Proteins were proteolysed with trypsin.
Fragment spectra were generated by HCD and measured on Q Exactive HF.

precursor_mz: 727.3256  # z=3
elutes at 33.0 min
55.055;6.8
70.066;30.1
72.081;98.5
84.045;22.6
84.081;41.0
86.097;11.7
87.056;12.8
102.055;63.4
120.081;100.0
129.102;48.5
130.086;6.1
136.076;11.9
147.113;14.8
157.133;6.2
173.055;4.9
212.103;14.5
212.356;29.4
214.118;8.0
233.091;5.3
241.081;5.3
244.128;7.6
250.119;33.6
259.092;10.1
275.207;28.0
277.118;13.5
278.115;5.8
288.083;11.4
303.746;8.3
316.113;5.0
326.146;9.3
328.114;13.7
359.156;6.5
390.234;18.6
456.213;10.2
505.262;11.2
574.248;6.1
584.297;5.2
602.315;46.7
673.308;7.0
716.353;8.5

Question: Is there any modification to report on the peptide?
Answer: No modification to report.

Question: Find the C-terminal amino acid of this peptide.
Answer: K (lysine).

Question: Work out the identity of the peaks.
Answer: 147.113 = y1, 275.207 = y2, 390.234 = y3, 505.262 = y4, 602.315 = y5, 716.353 = y6, 244.128 = b2, 359.156 = b3, 574.248 = b5, 673.308 = b6, 129.102 = y1-H2O, 130.086 = y1-NH3, 584.297 = y5-H2O, 173.055 = internal-DG, 212.103 = internal-NP, 214.118 = internal-VN, 241.081 = internal-EE-H2O, 259.092 = internal-EE, 277.118 = internal-FE, 288.083 = internal-DGD, 328.114 = internal-PDD, 70.066 = Imm-P, 72.081 = Imm-V, 84.045 = Imm-E-H2O, 84.081 = Imm-K-NH3, 87.056 = Imm-N, 102.055 = Imm-E, 120.081 = Imm-F

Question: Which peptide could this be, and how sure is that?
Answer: KDDNTVDGDFEEVNPDDKK
Chance of being right: 99%

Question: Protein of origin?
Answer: Chaperone protein DnaK (dnaK, A0ABN9YJH5), residues 597 to 615.